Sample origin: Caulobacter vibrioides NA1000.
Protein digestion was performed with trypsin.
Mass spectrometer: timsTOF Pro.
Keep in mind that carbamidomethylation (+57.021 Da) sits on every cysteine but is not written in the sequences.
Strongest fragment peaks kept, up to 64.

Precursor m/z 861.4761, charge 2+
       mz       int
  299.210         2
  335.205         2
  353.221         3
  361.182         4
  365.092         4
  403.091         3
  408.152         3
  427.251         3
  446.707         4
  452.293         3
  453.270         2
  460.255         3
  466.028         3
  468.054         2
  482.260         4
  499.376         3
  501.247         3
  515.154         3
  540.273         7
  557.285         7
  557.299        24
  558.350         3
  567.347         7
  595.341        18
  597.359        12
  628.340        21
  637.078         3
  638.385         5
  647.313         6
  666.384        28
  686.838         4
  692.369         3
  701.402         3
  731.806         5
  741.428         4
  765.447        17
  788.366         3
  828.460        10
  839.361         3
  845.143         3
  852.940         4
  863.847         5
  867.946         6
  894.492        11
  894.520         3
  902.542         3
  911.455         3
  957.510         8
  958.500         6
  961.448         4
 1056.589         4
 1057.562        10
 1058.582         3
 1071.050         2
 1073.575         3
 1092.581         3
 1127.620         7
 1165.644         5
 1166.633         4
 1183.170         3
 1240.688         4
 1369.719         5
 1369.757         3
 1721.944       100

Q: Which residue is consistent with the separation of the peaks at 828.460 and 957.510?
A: gap=129.050; residue=glutamate (E); residue mass=129.043

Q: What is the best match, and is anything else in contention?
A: PALAELAVESLAPVGER - 99%

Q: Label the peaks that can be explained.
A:
ion	m/z
b4-H2O	335.205
b4	353.221
y3	361.182
int LAEL	427.251
y4	460.255
b5	482.260
y5-NH3	540.273
y5	557.299
a6	567.347
b6	595.341
y6	628.340
a7	638.385
b7	666.384
y7	741.428
b8	765.447
y8	828.460
b9	894.492
y9	957.510
y10	1056.589
y11	1127.620
b12	1165.644
y12	1240.688
y13	1369.719
prec	1721.944

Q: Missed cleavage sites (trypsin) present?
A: The peptide contains none.